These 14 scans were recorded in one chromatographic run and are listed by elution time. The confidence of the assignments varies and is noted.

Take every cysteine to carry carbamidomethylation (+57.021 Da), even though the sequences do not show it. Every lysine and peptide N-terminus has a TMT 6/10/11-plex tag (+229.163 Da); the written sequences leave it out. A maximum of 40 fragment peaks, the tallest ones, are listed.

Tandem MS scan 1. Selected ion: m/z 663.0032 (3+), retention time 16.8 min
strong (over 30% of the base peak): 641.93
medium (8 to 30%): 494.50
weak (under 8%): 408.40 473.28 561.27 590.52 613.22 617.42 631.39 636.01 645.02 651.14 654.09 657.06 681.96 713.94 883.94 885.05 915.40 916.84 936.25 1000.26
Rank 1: KVEGDM[Oxidation]YESANNR
Match confidence: 90%
Molecular formula: C77[13C]8H137N21[15N]2O29S | Bond coverage: 2 of 12 | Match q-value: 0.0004 | Observed mass: 1985.988 Da
Peak labels:
- 408.40: b3++
- 494.50: b5++

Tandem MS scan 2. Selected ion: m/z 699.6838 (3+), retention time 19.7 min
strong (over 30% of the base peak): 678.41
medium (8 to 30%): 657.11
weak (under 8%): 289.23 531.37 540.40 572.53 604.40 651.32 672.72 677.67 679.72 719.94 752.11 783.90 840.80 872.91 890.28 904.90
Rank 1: M[Oxidation]KSEEQPM[Oxidation]DLENR
Match confidence: 90%
Molecular formula: C80[13C]8H147N21[15N]2O31S2 | Bond coverage: 3 of 12 | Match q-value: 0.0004 | Observed mass: 2096.030 Da
Peak labels:
- 289.23: y2
- 531.37: y4
- 604.40: b6++
- 783.90: b9++
- 904.90: b11++

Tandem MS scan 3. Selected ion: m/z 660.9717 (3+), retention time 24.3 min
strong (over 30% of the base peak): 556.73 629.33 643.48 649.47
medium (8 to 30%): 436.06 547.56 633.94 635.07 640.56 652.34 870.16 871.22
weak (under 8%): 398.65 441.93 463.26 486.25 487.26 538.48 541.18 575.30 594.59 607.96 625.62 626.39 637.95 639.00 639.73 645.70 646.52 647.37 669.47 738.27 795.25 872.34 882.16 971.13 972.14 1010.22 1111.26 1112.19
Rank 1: TPM[Oxidation]YGSQTPM[Oxidation]YGSGSR
Match confidence: 99%
Molecular formula: C80[13C]4H130N21[15N]O29S2 | Bond coverage: 6 of 15 | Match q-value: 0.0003 | Observed mass: 1979.893 Da
Peak labels:
- 436.06: y8++
- 486.25: y9++
- 547.56: b8-H2O++ or b8-NH3++
- 556.73: b8++
- 575.30: b3
- 738.27: b4
- 795.25: b5
- 870.16: y8
- 871.22: y8 13C
- 882.16: b6
- 971.13: y9
- 1010.22: b7
- 1111.26: b8
- 1112.19: b8 13C

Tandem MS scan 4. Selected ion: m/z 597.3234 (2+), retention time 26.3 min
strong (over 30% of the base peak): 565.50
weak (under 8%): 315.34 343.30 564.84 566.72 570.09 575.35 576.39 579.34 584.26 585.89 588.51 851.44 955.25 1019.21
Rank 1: IM[Oxidation]EVTAER
Match confidence: 85%
Molecular formula: C47[13C]4H89N12[15N]O17S | Bond coverage: 2 of 7 | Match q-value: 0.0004 | Observed mass: 1192.632 Da
Peak labels:
- 315.34: a1
- 343.30: b1
- 575.35: y5
- 588.51: prec-H2O++

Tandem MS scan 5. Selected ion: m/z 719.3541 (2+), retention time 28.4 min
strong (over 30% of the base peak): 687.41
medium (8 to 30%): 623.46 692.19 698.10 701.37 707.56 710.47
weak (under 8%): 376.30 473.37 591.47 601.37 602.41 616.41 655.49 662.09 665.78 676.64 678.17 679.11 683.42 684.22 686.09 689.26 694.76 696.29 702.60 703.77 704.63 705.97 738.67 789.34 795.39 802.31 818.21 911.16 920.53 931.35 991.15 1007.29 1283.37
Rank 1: SEAVWENM[Oxidation]AR
Match confidence: 90%
Molecular formula: C58[13C]4H97N16[15N]O20S | Bond coverage: 1 of 9 | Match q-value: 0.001 | Observed mass: 1436.694 Da
Peak labels:
- 616.41: b4
- 710.47: prec-H2O++

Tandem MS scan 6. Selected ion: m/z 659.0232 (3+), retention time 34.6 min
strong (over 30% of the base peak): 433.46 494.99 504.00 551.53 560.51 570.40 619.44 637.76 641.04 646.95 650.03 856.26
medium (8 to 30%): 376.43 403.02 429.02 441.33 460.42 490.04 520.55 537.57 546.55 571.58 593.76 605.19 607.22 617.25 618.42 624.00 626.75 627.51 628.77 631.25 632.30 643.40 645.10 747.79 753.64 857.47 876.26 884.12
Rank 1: QVLPHDSLPANSQPSR
Match confidence: 90%
Molecular formula: C82[13C]4H140N25[15N]O27 | Bond coverage: 5 of 15 | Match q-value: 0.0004 | Observed mass: 1974.048 Da
Peak labels:
- 403.02: b5++
- 429.02: y8++
- 460.42: b6++
- 504.00: b7++
- 551.53: b8-H2O++
- 560.51: b8++
- 570.40: b3
- 571.58: b3 13C
- 856.26: y8

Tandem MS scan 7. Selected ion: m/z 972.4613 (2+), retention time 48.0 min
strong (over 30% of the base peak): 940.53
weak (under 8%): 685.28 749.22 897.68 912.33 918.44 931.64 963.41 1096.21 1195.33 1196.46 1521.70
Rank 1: EM[Oxidation]QDVQGALQCYTR
Match confidence: 60%
Observed mass: 1942.908 Da
Peak labels:
- 749.22: b4
- 1195.33: y10
- 1196.46: y10 13C

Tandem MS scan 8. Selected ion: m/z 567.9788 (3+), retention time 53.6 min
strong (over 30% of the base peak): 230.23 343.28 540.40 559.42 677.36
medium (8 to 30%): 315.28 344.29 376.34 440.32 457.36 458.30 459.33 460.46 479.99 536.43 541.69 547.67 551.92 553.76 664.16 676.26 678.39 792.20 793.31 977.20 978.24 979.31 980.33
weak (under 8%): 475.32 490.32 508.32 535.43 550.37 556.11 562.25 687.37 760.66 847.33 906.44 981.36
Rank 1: EHLFSDGPDVK
Match confidence: 90%
Molecular formula: C71[13C]8H122N16[15N]2O23 | Bond coverage: 4 of 10 | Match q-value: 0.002 | Observed mass: 1700.915 Da
Peak labels:
- 376.34: y1
- 457.36: y2-H2O
- 458.30: y2-NH3
- 475.32: y2
- 479.99: b6++
- 508.32: b7++
- 547.67: y8++ or b8-H2O++
- 562.25: prec-H2O+++
- 664.16: b10++
- 687.37: y4

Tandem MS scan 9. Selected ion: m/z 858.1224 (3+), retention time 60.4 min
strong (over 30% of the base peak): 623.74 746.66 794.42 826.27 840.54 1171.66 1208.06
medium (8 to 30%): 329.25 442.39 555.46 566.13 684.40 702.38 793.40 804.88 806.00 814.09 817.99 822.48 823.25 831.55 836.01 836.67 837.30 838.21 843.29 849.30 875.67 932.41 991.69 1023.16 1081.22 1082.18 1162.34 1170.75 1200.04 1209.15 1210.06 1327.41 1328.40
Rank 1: AKKDDMDEEISIYDGR
Match confidence: 99%
Molecular formula: C102[13C]12H185N24[15N]3O37S | Bond coverage: 6 of 15 | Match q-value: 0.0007 | Observed mass: 2571.345 Da
Peak labels:
- 329.25: y3-H2O
- 566.13: b4++
- 623.74: b5++
- 746.66: b7++
- 875.67: b9++
- 932.41: b10++
- 1023.16: b12-H2O++
- 1162.34: b14-H2O++
- 1200.04: b15++
- 1327.41: y11
- 1328.40: y11 13C

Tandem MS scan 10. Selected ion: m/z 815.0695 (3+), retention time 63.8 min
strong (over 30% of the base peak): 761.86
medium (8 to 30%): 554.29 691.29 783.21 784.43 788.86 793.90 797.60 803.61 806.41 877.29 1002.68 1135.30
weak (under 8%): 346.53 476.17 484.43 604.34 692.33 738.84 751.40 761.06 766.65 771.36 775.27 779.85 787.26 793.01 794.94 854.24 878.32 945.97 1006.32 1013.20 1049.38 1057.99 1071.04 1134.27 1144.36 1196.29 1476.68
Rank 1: VFQGTDEQLNDLYHNHQR
Match confidence: 99%
Molecular formula: C103[13C]4H160N31[15N]O34 | Bond coverage: 14 of 17 | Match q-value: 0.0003 | Observed mass: 2442.187 Da
Peak labels:
- 476.17: b2
- 554.29: y4
- 604.34: b3
- 691.29: y5
- 692.33: y5 13C
- 738.84: b11++
- 854.24: y6
- 877.29: b6
- 878.32: b6 13C
- 1002.68: b15++
- 1006.32: b7
- 1057.99: y17++
- 1071.04: b16++
- 1134.27: b8
- 1135.30: b17++
- 1196.29: y9
- 1476.68: b11

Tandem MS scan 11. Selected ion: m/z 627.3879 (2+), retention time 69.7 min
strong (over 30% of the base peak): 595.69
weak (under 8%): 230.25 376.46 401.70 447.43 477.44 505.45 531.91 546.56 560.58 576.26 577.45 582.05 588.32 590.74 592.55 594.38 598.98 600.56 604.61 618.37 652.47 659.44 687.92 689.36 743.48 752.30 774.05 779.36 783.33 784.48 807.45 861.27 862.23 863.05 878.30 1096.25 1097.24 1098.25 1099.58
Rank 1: AM[Oxidation]FLVAK
Match confidence: 95%
Molecular formula: C53[13C]8H102N10[15N]2O13S | Bond coverage: 4 of 6 | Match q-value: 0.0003 | Observed mass: 1252.761 Da
Peak labels:
- 376.46: y1
- 447.43: y2
- 546.56: y3
- 595.69: b3

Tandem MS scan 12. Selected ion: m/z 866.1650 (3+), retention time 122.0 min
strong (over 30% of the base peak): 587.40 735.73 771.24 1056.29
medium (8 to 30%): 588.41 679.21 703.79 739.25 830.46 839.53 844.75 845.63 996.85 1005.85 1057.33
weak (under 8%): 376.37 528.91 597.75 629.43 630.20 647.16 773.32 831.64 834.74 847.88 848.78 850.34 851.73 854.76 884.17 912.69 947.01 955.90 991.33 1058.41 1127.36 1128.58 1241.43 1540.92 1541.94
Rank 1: KFM[Oxidation]QTFVLAPEGSVPNK
Match confidence: 99%
Molecular formula: C111[13C]12H197N24[15N]3O31S | Bond coverage: 8 of 16 | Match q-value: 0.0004 | Observed mass: 2595.473 Da
Peak labels:
- 376.37: y1
- 528.91: y8++
- 587.40: y3 or b1
- 629.43: b6++
- 679.21: b7++
- 735.73: b8++
- 771.24: b9++
- 773.32: y5
- 830.46: y6
- 831.64: y6 13C
- 884.17: b11++
- 912.69: b12++
- 947.01: b13-H2O++
- 955.90: b13++
- 1005.85: y16++ or b14++
- 1056.29: y8
- 1057.33: y8 13C
- 1540.92: b9

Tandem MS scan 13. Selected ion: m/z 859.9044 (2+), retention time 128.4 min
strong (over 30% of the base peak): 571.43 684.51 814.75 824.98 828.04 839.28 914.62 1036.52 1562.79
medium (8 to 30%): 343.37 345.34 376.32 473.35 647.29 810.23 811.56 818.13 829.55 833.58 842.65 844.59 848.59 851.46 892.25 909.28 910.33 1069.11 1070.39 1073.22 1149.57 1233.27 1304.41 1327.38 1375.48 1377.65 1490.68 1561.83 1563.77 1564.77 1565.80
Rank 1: DAACYVCWAFAR
Match confidence: 90%
Molecular formula: C74[13C]4H112N19[15N]O20S2 | Bond coverage: 1 of 11 | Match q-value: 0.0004 | Observed mass: 1717.794 Da
Peak labels:
- 647.29: b4
- 810.23: b5 or y6
- 892.25: y7-NH3
- 909.28: y7 or b6

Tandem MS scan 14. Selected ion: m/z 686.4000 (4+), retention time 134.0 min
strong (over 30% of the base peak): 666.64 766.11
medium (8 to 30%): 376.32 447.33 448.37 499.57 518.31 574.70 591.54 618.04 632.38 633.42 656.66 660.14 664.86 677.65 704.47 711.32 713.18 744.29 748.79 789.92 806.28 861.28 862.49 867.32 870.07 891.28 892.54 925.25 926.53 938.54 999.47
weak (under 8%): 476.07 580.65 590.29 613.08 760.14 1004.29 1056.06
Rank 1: NTEIGFLQDALSKPHGTVK
Match confidence: 99%
Molecular formula: C115[13C]12H207N28[15N]3O35 | Bond coverage: 11 of 18 | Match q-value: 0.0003 | Observed mass: 2741.571 Da
Peak labels:
- 376.32: y1
- 476.07: y9+++
- 499.57: y10+++
- 580.65: y12+++
- 613.08: y7++
- 633.42: y4
- 656.66: y8++
- 660.14: b10++
- 713.18: y9++
- 744.29: b5
- 748.79: y10++
- 760.14: b12++
- 789.92: b18+++
- 806.28: y11++
- 867.32: y6
- 870.07: y12++
- 926.53: y13++
- 938.54: b13++
- 1056.06: b15++

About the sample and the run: In terms of species, the sample is from Homo sapiens. Digestion: trypsin. Run on Orbitrap Fusion, fragmented with CID. Fragment m/z values are accurate only to about 0.5.